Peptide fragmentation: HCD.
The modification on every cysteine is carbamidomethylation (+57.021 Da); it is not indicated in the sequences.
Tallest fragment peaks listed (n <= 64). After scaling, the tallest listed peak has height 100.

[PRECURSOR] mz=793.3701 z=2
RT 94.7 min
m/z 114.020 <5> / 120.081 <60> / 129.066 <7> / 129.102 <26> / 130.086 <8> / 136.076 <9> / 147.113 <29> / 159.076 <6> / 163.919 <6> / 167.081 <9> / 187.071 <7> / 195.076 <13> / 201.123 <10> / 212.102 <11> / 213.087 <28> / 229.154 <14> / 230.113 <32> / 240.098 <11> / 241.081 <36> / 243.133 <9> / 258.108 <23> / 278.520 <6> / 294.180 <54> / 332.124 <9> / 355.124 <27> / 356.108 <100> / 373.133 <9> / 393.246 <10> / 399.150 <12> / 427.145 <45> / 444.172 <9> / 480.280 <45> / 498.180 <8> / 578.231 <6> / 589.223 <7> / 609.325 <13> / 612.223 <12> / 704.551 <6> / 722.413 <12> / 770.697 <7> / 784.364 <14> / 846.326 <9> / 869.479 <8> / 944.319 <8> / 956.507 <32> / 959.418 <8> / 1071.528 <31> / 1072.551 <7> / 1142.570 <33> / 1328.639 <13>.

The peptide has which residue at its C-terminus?
It is lysine (K).

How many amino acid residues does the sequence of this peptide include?
14 residues long.

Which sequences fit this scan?
QEDAADSFLESVFK [99%]

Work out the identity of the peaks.
147.113: y1; 294.180: y2; 393.246: y3; 480.280: y4; 609.325: y5; 722.413: y6; 869.479: y7; 956.507: y8; 1071.528: y9; 1142.570: y10; 1328.639: y12; 258.108: b2; 373.133: b3; 444.172: b4; 129.102: y1-18; 130.086: y1-17; 240.098: b2-18; 241.081: b2-17; 355.124: b3-18; 356.108: b3-17; 427.145: b4-17; 498.180: b5-17; 612.223: b6-18; 846.326: b8-18; 959.418: b9-18; 230.113: a2; 784.364: parent-18(2+); 159.076: DA-28 internal; 187.071: DA internal; 243.133: LE internal; 120.081: imm. F

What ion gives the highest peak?
At m/z 356.108: b3-17, corresponding to the first 3 residues (QED), charge 1+ after loss of ammonia.

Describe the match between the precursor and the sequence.
The expected m/z is 793.3727, making the error -3.2 ppm.

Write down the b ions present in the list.
b2, b3 and b4.

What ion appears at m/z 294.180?
Assignment for m/z 294.180: y2, i.e. the last 2 residues (FK), charge 1+.